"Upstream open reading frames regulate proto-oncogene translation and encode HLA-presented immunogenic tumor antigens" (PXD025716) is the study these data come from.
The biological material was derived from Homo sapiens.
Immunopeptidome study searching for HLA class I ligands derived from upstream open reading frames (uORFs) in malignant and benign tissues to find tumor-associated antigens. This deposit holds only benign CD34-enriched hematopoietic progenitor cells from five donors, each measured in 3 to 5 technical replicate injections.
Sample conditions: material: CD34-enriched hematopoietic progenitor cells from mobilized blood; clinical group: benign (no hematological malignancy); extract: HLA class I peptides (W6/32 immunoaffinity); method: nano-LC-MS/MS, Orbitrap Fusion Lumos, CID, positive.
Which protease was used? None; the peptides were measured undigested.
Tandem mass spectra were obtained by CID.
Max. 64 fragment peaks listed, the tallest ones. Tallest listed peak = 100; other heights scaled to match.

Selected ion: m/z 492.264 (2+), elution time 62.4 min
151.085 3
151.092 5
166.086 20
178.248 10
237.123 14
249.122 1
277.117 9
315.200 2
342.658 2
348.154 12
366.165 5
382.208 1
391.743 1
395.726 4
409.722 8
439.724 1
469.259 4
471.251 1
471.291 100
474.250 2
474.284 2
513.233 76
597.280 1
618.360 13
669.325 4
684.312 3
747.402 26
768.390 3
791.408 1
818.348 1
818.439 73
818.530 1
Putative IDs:
#1 KSVGVFEAF - 99%
Explained intensity: 89% | Source protein: Vacuolar protein sorting-associated protein 26C (VPS26C, O14972) | Residues: 54-62 | Protein's organism: Homo sapiens | Observed mass: 982.513 Da
Ion assignments: 166.086 y1 | 237.123 y2 | 366.165 y3 | 513.233 y4 | 669.325 y6 | 768.390 y7 | 315.200 b3 | 471.291 b5 | 618.360 b6 | 747.402 b7 | 818.439 b8 | 409.722 b8(2+) | 348.154 y3-H2O | 249.122 int(FE-CO) | 277.117 int(FE)